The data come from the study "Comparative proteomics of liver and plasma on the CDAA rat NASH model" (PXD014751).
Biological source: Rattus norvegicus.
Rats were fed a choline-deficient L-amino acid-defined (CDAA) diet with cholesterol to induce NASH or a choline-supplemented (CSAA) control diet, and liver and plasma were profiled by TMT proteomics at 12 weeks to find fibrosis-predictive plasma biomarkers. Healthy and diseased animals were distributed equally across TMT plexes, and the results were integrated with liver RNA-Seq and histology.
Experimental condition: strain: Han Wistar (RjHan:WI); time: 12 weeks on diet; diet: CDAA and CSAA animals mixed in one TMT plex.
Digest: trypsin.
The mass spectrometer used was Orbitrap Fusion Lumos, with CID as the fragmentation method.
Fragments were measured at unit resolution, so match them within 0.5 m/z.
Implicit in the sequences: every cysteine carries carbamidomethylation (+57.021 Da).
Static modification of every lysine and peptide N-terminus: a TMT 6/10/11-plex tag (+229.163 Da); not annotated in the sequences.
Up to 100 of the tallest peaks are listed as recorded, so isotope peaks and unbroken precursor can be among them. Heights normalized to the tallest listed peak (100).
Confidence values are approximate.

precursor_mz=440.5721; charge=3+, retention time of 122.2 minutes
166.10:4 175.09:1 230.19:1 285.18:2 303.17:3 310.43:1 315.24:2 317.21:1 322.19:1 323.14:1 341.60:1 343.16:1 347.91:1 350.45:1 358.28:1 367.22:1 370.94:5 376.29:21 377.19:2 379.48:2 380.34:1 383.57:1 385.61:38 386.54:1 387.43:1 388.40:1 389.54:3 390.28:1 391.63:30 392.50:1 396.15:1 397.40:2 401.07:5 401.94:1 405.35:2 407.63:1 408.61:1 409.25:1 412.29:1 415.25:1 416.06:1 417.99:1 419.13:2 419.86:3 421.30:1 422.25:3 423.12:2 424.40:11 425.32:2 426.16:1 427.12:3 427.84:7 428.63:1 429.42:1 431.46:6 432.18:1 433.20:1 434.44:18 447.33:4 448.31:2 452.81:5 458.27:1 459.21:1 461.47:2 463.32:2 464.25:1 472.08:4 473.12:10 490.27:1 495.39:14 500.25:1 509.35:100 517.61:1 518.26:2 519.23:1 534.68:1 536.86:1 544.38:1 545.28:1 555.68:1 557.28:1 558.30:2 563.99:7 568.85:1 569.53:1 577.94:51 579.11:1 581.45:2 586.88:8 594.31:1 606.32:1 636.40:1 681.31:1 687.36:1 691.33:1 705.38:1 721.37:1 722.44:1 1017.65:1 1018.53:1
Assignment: QDRFAGLHF (firm)
Calculated monoisotopic mass: 1318.6985 Da; Precursor mass error: -3.1 ppm; Intensity explained: 53%; Backbone bonds with an ion: 3 of 8; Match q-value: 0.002; Neutral mass: 1318.694 Da; Termini: one end was not made by the enzyme
Assigned peaks:
y1	166.10
y2	303.17
b6²⁺	452.81
b7²⁺	509.35
b8²⁺	577.94
b8³⁺	385.61
y7²⁺ or b5²⁺	424.40
y4 or b2	473.12
p-H2O³⁺	434.44